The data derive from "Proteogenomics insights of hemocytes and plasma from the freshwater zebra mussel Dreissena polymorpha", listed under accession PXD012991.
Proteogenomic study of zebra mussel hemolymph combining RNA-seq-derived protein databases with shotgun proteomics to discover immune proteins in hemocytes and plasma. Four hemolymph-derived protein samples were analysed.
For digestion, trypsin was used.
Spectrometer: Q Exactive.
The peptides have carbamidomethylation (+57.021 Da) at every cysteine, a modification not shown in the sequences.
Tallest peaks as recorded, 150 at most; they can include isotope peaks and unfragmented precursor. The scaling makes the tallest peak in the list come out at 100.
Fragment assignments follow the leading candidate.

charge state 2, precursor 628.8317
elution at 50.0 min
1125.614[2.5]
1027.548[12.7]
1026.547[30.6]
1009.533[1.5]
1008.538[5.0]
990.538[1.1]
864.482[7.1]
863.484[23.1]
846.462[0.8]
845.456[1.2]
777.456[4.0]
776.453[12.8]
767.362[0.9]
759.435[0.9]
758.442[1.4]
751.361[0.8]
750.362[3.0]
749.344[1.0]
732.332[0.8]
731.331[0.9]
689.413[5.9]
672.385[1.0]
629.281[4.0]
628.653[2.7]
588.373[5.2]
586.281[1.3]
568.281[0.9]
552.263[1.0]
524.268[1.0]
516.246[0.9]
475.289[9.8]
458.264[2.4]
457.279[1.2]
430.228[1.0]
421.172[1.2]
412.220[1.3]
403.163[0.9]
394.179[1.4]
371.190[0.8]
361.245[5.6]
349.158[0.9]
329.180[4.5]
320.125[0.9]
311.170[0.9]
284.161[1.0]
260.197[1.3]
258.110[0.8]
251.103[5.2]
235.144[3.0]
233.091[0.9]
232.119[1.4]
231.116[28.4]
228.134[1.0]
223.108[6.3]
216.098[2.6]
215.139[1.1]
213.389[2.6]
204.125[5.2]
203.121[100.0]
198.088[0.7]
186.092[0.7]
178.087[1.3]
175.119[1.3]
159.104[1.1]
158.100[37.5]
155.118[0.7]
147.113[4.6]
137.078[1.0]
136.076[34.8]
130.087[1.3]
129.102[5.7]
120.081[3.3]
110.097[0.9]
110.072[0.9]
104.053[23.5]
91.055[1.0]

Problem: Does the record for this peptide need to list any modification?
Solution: The answer is no.

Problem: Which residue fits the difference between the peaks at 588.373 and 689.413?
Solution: The gap amounts to 101.040; the matching residue is threonine (T) at residue mass 101.048.

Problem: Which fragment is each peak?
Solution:
y1 147.11
y2 260.20
y3 361.25
y4 475.29
y5 588.37
y6 689.41
y7 776.45
y8 863.48
y9 1026.55
y10 1125.61
b2 231.12
b3 394.18
y1-H2O 129.10
y1-NH3 130.09
y4-H2O 457.28
y4-NH3 458.26
y7-H2O 758.44
y9-H2O 1008.54
a2 203.12
internal-NT-H2O 198.09
internal-TL 215.14
internal-NT 216.10
internal-YS-CO 223.11
internal-LN 228.13
internal-YS-H2O 233.09
internal-YS 251.10
internal-TLN-H2O 311.17
internal-TLN 329.18
internal-TLNT 430.23
Imm-M 104.05
Imm-Y 136.08
Imm-Y isotope 137.08
a2 isotope 204.13
b2 isotope 232.12
y7 isotope 777.46
y8 isotope 864.48
y9-H2O isotope 1009.53
y9 isotope 1027.55

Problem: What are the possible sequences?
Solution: MVYSSTLNTLK [99%]